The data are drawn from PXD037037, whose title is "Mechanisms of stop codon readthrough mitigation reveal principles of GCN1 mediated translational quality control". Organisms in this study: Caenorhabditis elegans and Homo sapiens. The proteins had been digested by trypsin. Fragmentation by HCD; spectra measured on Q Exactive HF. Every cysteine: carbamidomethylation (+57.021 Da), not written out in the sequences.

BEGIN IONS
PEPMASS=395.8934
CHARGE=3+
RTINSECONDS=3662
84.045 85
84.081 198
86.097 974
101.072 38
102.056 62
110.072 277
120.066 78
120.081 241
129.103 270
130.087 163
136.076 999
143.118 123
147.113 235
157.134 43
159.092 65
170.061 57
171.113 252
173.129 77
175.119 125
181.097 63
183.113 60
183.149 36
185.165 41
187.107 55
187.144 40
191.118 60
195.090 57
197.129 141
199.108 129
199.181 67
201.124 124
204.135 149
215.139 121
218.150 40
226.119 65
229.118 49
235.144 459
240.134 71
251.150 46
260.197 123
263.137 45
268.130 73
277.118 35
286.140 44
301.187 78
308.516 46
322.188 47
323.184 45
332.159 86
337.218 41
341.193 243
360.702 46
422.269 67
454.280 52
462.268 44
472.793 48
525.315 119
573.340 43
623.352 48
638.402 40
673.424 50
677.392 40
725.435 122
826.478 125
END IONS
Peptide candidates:
1. VYPTSIALHGK	very strong
Formula: C55H88N14O15
Calculated mass: 1184.6554 Da
Mass error: +2.5 ppm
Matched intensity: 71%
Backbone bonds with an ion: 9 of 10
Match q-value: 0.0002
Observed mass: 1184.658 Da
Residues whose order the peaks leave open: V1-Y2
Peak labels: 147.11 = y1 +K | 204.14 = y2 +G | 341.19 = y3 +H | 454.28 = y4 +L | 525.32 = y5 +A | 638.40 = y6 +I | 725.44 = y7 +S | 826.48 = y8 +T | 462.27 = y9^2+ +P | 308.52 = y9^3+ | 263.14 = b2 +VY | 129.10 = y1-H2O | 130.09 = y1-NH3 | 187.11 = y2-NH3 | 323.18 = y3-H2O | 235.14 = a2 | 171.11 = internal PT-CO | 173.13 = internal SI-CO | 181.10 = internal PT-H2O | 183.11 = internal SI-H2O | 195.09 = internal HG | 199.11 = internal PT | 201.12 = internal SI | 251.15 = internal LH | 268.13 = internal PTS-H2O | 286.14 = internal PTS | 322.19 = internal ALH | 84.08 = immonium K-NH3 | 86.10 = immonium L/I | 110.07 = immonium H | 136.08 = immonium Y